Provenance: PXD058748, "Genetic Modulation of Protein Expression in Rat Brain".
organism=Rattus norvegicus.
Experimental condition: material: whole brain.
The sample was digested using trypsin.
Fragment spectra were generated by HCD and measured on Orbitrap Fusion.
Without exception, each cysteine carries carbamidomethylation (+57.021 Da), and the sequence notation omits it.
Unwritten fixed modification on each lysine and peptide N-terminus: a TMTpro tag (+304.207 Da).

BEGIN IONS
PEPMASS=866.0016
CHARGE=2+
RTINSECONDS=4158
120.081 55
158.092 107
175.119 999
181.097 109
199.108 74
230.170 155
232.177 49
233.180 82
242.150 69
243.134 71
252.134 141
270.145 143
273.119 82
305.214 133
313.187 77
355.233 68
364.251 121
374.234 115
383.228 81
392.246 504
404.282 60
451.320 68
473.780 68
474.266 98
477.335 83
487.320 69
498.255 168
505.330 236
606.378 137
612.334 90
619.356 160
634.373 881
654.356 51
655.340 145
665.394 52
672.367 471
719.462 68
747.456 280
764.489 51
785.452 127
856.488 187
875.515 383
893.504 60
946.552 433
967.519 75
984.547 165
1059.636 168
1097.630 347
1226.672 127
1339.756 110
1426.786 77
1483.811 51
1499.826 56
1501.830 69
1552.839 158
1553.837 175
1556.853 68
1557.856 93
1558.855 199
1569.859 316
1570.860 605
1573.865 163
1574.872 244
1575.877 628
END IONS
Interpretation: SLEIQALPTALDR [high]
PTMs: only the fixed ones; Theoretical neutral mass: 1729.9899 Da; Matched intensity: 65%; Bonds covered: 9 of 12; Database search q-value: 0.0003; Neutral mass: 1729.989 Da; Order not fixed by the main ion series: P8-T9, A10-D12
Annotated peaks: y1-NH3 158.092, y1 175.119, internal-PT-H2O 181.097, internal-PT 199.108, internal-IQ 242.150, internal-LE 243.134, internal-PTA-H2O 252.134, internal-PTA 270.145, y2-NH3 273.119, intact tag 305.214, internal-IQA 313.187, a1 364.251, internal-ALPT 383.228, b1 392.246, y4 474.266, a2 477.335, b2-H2O 487.320, internal-PTALD 498.255, b2 505.330, a3 606.378, b3 634.373, y6-H2O 654.356, y6-NH3 655.340, y6 672.367, a4 719.462, b4 747.456, y7 785.452, y8 856.488, b5 875.515, b6 946.552, y9-NH3 967.519, y9 984.547, b7 1059.636, y10 1097.630, y11 1226.672, y12 1339.756